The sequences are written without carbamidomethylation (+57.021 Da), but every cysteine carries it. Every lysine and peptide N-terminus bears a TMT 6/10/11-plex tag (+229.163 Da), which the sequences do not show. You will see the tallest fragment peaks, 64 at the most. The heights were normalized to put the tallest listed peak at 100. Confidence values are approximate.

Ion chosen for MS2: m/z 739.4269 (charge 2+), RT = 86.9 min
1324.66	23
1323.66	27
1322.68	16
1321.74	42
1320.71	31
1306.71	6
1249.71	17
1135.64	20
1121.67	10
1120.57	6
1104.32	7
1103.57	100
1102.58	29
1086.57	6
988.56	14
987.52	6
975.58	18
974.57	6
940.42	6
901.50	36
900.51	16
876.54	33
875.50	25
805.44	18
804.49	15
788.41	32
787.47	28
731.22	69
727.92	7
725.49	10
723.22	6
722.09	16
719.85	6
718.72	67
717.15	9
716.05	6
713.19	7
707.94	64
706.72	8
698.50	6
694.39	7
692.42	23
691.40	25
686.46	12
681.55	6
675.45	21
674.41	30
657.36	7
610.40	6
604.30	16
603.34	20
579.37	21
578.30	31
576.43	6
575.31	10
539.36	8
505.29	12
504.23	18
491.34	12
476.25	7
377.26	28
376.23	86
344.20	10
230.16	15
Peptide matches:
1. NCVALLSDK (confidence 0.99)
Modifications: only the fixed ones
Bonds covered: 8 of 8
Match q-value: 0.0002
Taxon: Homo sapiens
Measured neutral mass: 1476.839 Da
Annotated peaks:
y(1) 376.23
y(2) 491.34
y(3) 578.30
y(4) 691.40
y(5) 804.49
y(6) 875.50
y(7) 974.57
b(1) 344.20
b(2) 504.23
b(3) 603.34
b(6) 900.51
b(7) 987.52
b(8) 1102.58
b(4)-NH3 657.36
a(2) 476.25
a(3) 575.31
b(4) or y(4)-NH3 674.41
b(5) or y(5)-NH3 787.47
precursor-NH3++ 731.22
y(1) isotope 377.26

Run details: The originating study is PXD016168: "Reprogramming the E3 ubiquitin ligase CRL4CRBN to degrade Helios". Sample origin: Homo sapiens. Conditions of this sample: run type: fraction series; strain: Jurkat; material: cells; health: T-cell acute lymphoblastic leukemia cell line; time: 4 hours; tmt channels: vehicle (DMSO) x3, ALV1 1 µM, ALV2 1 µM; fraction: 7. Protease: trypsin. Acquisition: CID on Orbitrap Fusion Lumos. Fragments were measured at unit resolution, so match them within 0.5 m/z.